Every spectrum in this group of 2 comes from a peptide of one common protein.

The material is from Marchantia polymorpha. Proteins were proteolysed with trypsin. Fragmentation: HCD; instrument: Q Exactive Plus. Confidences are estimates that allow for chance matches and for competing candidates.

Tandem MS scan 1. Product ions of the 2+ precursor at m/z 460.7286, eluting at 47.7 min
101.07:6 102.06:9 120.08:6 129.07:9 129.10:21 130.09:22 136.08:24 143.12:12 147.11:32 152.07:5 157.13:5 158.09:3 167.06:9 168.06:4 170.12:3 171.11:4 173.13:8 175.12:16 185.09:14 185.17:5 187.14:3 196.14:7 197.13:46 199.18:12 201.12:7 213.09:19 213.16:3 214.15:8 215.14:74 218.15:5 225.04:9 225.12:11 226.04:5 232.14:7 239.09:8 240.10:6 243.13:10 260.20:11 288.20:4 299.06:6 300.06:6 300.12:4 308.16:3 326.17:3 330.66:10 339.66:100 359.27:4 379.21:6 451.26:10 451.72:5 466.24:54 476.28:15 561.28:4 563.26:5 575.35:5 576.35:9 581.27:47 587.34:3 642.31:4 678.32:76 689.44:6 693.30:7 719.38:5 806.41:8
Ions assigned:
ion	m/z
y(1) +R	175.12
y(2) +G	232.14
y(3) +F	379.21
y(4) +S	466.24
y(5) +D	581.27
y(6) +P	678.32
y(6)(2+)	339.66
b(2) +EL	243.13
y(1)-NH3	158.09
y(5)-H2O	563.26
y(6)-H2O(2+)	330.66
b(2)-H2O	225.12
a(1)	102.06
a(2)	215.14
precursor-H2O(2+)	451.72
int PD-CO	185.09
int PD	213.09
int PDS	300.12
int LPD	326.17
imm F	120.08
Sequence: ELPDSFGR
Confidence in the match: firm

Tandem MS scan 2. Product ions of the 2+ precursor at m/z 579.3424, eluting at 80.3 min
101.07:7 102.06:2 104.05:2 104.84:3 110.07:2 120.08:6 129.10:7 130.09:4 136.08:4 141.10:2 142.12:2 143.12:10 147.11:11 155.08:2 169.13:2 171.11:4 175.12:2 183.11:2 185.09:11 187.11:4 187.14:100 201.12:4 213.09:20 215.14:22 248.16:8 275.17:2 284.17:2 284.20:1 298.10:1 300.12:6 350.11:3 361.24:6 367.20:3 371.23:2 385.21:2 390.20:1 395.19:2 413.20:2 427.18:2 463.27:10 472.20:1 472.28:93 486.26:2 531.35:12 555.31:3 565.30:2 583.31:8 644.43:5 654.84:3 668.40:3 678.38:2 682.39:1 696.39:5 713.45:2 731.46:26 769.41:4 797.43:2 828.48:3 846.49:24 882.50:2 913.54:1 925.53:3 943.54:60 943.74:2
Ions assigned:
ion	m/z
y(1) +K	147.11
y(2) +T	248.16
y(3) +L	361.24
y(5) +GL	531.35
y(6) +L	644.43
y(7) +S	731.46
y(8) +D	846.49
y(9) +P	943.54
y(9)(2+)	472.28
b(2) +TL	215.14
b(8)	797.43
y(1)-H2O	129.10
y(1)-NH3	130.09
y(7)-H2O	713.45
y(8)-H2O	828.48
y(9)-H2O	925.53
y(9)-H2O(2+)	463.27
a(2)	187.14
a(3)	284.20
int LG-CO	143.12
int LG	171.11
int SL-H2O	183.11
int PD-CO	185.09
int SL	201.12
int PD	213.09
int PDS	300.12
int SLGL	371.23
int LPDS	413.20
int PDSLGL	583.31
Sequence: TLPDSLGLLTK
Confidence in the match: firm

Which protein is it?
Uncharacterized protein (AXG93_1335s1320, A0A176W693).

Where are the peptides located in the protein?
TLPDSLGLLTK (197-207), ELPDSFGR (338-345).

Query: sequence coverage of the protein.
Residues covered: 19; residues in the protein: 464; coverage: 4%.